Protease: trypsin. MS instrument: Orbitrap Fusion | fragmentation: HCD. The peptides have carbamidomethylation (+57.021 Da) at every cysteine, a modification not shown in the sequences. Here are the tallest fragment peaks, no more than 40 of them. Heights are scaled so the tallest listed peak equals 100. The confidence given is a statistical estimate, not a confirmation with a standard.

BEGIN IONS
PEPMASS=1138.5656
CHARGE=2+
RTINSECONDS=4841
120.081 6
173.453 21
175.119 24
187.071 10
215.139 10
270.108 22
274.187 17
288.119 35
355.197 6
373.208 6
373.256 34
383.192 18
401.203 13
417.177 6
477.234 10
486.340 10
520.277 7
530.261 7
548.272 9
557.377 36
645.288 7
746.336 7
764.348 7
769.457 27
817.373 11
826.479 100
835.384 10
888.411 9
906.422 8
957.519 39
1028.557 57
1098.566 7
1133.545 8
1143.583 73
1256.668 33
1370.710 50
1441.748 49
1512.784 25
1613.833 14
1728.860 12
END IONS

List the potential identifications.
GETLFDTAANLDAMGPDAIVVR
How sure: 0.99

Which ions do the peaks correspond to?
imm F	120.08
y1	175.12
b2	187.07
internal TL	215.14
b3-H2O	270.11
y2	274.19
b3	288.12
a4	373.21
y3	373.26
b4-H2O	383.19
b4	401.20
internal TLFD	477.23
y4	486.34
a5	520.28
b5-H2O	530.26
b5	548.27
y5	557.38
b6-H2O	645.29
b7-H2O	746.34
b7	764.35
y7	769.46
b8-H2O	817.37
y8	826.48
b8	835.38
b9-H2O	888.41
b9	906.42
y9	957.52
y10	1028.56
b11	1133.55
y11	1143.58
y12	1256.67
y13	1370.71
y14	1441.75
y15	1512.78
y16	1613.83
y17	1728.86

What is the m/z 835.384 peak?
m/z 835.384: b8, the first 8 residues (GETLFDTA), charge 1+.

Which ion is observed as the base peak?
m/z 826.479 is identified as y8, representing the last 8 residues (GPDAIVVR), charge 1+.

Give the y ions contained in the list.
y1, y2, y3, y4, y5, y7, y8, y9, y10, y11, y12, y13, y14, y15, y16 and y17.